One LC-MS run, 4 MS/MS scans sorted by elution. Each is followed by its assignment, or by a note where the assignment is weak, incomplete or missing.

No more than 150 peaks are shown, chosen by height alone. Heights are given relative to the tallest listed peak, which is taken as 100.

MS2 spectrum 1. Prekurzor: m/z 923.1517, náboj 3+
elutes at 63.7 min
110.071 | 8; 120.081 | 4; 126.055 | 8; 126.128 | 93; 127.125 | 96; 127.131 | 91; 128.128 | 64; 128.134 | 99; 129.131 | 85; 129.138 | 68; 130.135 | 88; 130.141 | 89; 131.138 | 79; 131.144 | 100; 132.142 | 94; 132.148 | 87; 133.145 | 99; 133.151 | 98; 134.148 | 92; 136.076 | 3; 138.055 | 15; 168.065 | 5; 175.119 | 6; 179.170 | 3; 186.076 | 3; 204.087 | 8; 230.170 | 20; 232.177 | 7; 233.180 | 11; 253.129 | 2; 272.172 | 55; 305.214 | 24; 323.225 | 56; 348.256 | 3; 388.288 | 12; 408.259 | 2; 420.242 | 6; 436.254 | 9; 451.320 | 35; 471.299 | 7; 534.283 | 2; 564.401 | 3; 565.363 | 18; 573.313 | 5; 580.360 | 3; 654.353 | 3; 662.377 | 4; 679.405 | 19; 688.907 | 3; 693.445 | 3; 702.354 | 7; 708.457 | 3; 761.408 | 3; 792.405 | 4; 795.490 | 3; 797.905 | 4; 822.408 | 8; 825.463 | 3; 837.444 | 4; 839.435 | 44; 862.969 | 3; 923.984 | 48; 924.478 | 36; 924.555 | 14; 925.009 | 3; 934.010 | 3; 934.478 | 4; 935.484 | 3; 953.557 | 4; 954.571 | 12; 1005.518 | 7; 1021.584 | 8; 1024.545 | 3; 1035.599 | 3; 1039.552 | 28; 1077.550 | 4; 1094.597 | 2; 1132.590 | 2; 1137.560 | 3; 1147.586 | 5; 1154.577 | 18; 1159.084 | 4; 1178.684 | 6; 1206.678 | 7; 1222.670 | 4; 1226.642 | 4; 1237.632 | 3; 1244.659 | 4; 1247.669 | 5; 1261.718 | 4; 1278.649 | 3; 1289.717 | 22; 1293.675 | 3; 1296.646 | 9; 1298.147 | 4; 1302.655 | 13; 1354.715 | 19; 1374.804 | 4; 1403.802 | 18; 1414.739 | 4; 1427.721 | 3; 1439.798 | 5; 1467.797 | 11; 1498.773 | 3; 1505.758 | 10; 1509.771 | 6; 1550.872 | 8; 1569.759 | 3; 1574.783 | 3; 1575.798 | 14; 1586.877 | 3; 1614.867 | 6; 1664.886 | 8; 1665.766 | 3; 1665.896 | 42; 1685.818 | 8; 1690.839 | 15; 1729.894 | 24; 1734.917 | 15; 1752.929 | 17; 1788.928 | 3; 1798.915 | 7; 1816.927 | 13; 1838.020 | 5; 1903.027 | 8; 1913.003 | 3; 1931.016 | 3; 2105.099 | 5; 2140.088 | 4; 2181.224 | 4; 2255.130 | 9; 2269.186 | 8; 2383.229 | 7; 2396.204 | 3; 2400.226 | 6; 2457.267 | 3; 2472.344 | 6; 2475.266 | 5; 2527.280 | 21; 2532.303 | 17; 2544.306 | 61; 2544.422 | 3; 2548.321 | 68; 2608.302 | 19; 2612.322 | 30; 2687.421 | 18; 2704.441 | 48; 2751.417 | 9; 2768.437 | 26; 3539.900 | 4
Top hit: [TMTpro]-MHESMK[TMTpro]LFDSIC[Carbamidomethyl]NNK[TMTpro] isolated at M+1 (0.90)
Modifications: a TMTpro tag on the N-terminus, a TMTpro tag on K6, carbamidomethylation on C12 and a TMTpro tag on K15 | Monoisotopic mass: 2765.4484 Da | Observed mass: 2766.433 Da (M+1 peak)
Peak labels:
reporter 131.14
reporter 128.13
reporter 133.15
reporter 133.15
reporter 127.13
reporter 132.14
reporter 126.13
reporter 134.15
reporter 127.13
reporter 130.14
reporter 130.14
reporter 132.15
reporter 129.13
reporter 131.14
reporter 129.14
reporter 128.13
y4 839.44
y1 451.32
y6 1039.55
intact tag 305.21
y3 679.41
y2 565.36
y7 1154.58
b1 436.25
y4-NH3 822.41
imm H 110.07
b3 702.35
b2 573.31
imm F 120.08
y3-NH3 662.38
y9 1414.74
y12-NH3^2 1024.55
y7-NH3 1137.56
a1 408.26

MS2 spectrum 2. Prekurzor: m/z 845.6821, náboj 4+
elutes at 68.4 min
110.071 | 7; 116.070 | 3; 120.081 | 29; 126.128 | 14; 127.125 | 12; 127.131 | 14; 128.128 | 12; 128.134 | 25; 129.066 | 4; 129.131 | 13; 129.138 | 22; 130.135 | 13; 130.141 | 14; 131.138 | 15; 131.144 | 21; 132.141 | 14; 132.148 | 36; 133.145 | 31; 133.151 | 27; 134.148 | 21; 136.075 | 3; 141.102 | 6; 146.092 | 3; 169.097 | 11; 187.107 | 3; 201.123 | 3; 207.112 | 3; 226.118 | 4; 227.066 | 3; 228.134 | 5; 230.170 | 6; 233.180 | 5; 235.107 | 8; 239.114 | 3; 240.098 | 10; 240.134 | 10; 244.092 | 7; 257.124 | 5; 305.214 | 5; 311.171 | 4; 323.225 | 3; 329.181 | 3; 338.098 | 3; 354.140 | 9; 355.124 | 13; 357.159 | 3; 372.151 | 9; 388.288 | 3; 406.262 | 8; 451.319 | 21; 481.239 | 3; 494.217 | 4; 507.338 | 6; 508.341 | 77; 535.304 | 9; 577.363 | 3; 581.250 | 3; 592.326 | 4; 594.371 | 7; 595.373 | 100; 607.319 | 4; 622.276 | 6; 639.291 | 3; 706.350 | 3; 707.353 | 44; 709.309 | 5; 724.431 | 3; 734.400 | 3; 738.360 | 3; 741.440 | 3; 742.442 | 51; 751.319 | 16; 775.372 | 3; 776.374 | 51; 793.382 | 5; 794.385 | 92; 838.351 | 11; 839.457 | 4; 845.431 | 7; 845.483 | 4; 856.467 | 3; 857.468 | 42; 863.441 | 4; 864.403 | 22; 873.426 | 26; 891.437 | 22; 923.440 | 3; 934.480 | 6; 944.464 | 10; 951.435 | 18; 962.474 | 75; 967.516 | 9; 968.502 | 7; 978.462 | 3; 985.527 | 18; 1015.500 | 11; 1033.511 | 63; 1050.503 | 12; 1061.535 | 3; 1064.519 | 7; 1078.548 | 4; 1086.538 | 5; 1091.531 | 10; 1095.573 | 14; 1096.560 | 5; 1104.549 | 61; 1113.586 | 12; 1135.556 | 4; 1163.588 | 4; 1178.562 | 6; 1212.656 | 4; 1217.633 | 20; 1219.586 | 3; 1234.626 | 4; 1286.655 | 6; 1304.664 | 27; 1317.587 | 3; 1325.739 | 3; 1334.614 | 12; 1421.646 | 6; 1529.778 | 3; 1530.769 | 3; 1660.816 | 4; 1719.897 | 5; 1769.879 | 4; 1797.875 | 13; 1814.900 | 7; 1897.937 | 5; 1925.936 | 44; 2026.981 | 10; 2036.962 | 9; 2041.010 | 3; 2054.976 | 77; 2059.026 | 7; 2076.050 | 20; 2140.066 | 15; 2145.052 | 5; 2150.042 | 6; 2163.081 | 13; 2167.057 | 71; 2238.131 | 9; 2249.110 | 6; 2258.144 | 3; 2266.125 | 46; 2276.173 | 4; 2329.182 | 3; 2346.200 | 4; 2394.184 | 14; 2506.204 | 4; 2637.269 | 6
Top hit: [TMTpro]-TEGDSPAAALSPQMHQELVQQDFSGK[TMTpro] (0.75)
Observed mass: 3378.699 Da
Peak labels:
y3 595.37
b5 794.39
y2 508.34
b17 2054.98
b7 962.47
b8 1033.51
b9 1104.55
b5-H2O 776.37
y4 742.44
b4 707.35
b16 1925.94
y5 857.47
reporter 132.15
reporter 133.15
imm F 120.08
reporter 133.15
b11 1304.66
b6-H2O 873.43
reporter 128.13
b6 891.44
reporter 129.14
y1 451.32
reporter 134.15
reporter 131.14
b10 1217.63
y15 2076.05
y6 985.53
int. PQMHQE 751.32
reporter 131.14
reporter 126.13
reporter 127.13
y7-H2O 1095.57
reporter 130.14
reporter 132.14
y16 2163.08
b15 1797.88
reporter 130.14
reporter 129.13
y7 1113.59
reporter 128.13
reporter 127.13
int. PA 169.10
b8-H2O 1015.50
b7-H2O 944.46
int. PAA 240.13
a17 2026.98
b2 535.30
int. QQD 372.15
b17-H2O 2036.96
y6-H2O 967.52
b1 406.26
int. FS 235.11
y15-NH3 2059.03
y6-NH3 968.50
int. QD 244.09
imm H 110.07
b11-H2O 1286.66
b19-H2O 2249.11
int. PA-CO 141.10
int. PQMHQ 622.28
b18-H2O 2150.04
a7 934.48
y12 1719.90
y7-NH3 1096.56
intact tag 305.21
int. VQ 228.13
int. QQ 257.12
a16 1897.94
b9-H2O 1086.54
y16-H2O 2145.05
int. PQMH 494.22
y5-H2O 839.46
a15 1769.88
int. PQ 226.12
y8 1212.66
int. PAAA 311.17
b3 592.33
y17 2276.17
a6 863.44
b14 1660.82
b21-NH3 2506.20
int. LS 201.12
y3-H2O 577.36
b13 M+1 1530.77
b13 1529.78
int. FS-CO 207.11
int. PQM 357.16
y17-H2O 2258.14
y4-H2O 724.43
y18-H2O 2329.18
y9 1325.74

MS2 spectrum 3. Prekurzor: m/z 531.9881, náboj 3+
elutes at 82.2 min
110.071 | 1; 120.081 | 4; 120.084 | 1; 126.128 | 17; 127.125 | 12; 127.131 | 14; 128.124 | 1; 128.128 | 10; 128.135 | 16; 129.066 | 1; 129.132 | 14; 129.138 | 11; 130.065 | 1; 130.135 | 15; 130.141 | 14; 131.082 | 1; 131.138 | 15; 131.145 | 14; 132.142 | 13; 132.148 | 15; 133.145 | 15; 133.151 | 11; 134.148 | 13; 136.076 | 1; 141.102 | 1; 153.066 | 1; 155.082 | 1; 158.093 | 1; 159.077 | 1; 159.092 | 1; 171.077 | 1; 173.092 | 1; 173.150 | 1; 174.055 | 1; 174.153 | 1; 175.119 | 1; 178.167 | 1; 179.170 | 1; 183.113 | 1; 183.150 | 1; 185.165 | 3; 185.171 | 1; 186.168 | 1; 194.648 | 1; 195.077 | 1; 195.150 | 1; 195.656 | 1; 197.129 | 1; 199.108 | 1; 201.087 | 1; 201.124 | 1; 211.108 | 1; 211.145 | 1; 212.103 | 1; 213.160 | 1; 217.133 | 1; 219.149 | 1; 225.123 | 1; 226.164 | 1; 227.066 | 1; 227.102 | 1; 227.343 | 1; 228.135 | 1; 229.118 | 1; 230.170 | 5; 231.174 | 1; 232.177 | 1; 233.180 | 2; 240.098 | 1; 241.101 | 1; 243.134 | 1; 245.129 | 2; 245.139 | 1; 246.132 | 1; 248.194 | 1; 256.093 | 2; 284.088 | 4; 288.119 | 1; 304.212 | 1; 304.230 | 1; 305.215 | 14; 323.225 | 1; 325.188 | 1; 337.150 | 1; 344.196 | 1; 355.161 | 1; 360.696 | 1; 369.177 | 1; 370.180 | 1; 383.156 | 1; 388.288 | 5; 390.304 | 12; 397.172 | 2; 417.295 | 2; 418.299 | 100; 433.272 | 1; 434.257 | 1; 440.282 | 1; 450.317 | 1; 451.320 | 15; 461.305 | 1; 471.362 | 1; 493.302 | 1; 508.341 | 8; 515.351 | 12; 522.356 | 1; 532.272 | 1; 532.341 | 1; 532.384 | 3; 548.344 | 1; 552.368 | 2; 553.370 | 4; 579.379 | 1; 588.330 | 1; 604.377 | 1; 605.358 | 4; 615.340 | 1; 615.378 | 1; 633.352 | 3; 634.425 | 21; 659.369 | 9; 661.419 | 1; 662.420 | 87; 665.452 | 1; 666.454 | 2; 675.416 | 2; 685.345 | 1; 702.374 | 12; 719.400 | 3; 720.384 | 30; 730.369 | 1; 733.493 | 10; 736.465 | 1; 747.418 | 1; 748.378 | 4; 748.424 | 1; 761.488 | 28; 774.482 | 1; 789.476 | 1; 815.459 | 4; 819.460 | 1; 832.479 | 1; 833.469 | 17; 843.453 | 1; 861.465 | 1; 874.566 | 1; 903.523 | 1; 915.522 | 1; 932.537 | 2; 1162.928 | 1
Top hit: [TMTpro]-LPFVIN[Ammonia-loss]DGK[TMTpro] (0.70)
Observed mass: 1592.942 Da
Peak labels:
b1 418.30
b3 662.42
y4 720.38
b4 761.49
a3 634.43
y5 833.47
reporter 126.13
reporter 128.14
reporter 132.15
reporter 130.14
reporter 131.14
reporter 133.15
y1 451.32
reporter 131.15
reporter 130.14
reporter 127.13
intact tag 305.22
reporter 129.13
reporter 132.14
reporter 134.15
reporter 127.13
b2 515.35
a1 390.30
y4-H2O 702.37
reporter 129.14
reporter 133.15
reporter 128.13
a4 733.49
y2 508.34
y5-H2O 815.46
y3-H2O 605.36
imm F 120.08
int. VI-CO 185.17
int. PF 245.13
y6 932.54
int. PFV 344.20
int. PF-CO 217.13
int. IN[Ammonia-loss]DG 383.16
int. PF M+1 246.13
y4^2 360.70
int. IN[Ammonia-loss] 211.11
b5 874.57
reporter 128.12
y1^2 226.16
int. VI-CO M+1 186.17
int. VI 213.16
int. IN[Ammonia-loss]-CO 183.11

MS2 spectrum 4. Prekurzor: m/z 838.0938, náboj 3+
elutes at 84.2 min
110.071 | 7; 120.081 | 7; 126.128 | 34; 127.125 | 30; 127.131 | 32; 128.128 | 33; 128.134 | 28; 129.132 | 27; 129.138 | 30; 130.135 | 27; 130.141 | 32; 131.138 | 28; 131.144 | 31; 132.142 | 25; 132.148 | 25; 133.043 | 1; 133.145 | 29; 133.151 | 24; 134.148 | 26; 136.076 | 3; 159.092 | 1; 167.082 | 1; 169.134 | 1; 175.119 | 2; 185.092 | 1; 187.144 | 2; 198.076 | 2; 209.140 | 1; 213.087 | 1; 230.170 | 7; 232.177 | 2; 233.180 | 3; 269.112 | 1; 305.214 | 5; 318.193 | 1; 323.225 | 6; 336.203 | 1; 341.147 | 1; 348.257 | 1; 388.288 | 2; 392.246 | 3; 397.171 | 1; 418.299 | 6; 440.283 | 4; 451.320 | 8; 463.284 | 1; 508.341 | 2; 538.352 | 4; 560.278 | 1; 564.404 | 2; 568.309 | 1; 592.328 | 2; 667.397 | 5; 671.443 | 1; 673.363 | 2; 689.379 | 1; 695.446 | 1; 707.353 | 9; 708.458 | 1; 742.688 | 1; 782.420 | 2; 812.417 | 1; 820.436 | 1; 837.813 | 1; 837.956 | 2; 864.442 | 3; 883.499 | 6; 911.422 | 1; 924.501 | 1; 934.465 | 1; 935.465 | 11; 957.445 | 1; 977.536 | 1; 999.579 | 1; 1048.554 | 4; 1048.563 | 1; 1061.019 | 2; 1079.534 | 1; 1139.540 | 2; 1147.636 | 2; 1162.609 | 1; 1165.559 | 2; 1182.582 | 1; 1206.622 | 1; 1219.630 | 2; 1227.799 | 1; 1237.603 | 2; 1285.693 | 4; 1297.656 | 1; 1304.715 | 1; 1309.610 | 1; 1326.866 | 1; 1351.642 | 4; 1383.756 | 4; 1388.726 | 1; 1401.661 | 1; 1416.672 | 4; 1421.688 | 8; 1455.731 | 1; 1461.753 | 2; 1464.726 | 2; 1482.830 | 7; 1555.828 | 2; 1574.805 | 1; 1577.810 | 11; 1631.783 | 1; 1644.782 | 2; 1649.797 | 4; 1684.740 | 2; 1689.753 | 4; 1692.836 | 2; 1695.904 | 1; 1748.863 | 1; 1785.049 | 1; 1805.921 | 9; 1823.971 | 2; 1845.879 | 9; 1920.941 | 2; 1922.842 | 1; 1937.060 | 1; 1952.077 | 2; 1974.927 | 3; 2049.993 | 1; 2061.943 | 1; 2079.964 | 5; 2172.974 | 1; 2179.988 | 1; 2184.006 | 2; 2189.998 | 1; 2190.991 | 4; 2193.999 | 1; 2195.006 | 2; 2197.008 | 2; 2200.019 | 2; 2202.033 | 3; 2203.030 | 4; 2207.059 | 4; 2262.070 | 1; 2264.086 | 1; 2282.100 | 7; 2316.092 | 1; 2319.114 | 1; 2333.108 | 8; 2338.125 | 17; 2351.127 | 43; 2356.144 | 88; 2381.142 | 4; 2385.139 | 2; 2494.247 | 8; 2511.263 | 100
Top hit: [TMTpro]-SAEDLDLLNASFQDESK[TMTpro] and a sodium ion in place of a proton (+21.982 Da), position not fixed by the fragments (0.90)
Protein match: Synaptojanin-1 (Synj1, Q62910) | Organism: Rattus norvegicus | Observed mass: 2511.260 Da
Peak labels:
reporter 126.13
reporter 128.13
reporter 130.14
reporter 127.13
reporter 131.14
reporter 127.13
reporter 129.14
reporter 133.15
reporter 128.13
reporter 131.14
reporter 130.14
reporter 129.13
reporter 134.15
reporter 132.14
reporter 132.15
reporter 133.15
b6 935.47
y11 1577.81
y13 1805.92
b14 1845.88
b4 707.35
y1 451.32
imm F 120.08
y3 667.40
intact tag 305.21
y2 538.35
b7 1048.55
y9 1351.64
b15 1974.93
b1 392.25
y10 1464.73
y14 1920.94
y12 1692.84
b3 592.33
y8 1237.60
y16^2 1061.02
b16 2061.94
y15 2049.99
b2 463.28
b5 820.44
y6 1079.53

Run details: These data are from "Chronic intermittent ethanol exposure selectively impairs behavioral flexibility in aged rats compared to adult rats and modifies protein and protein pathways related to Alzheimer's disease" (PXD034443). Material from Rattus norvegicus was analysed. Experimental condition: material: hippocampus; time: young adult (8 weeks old at start); tmt mix: ethanol gavage and water gavage rats; fraction: 18. Digestion: trypsin. Instrument = Q Exactive HF.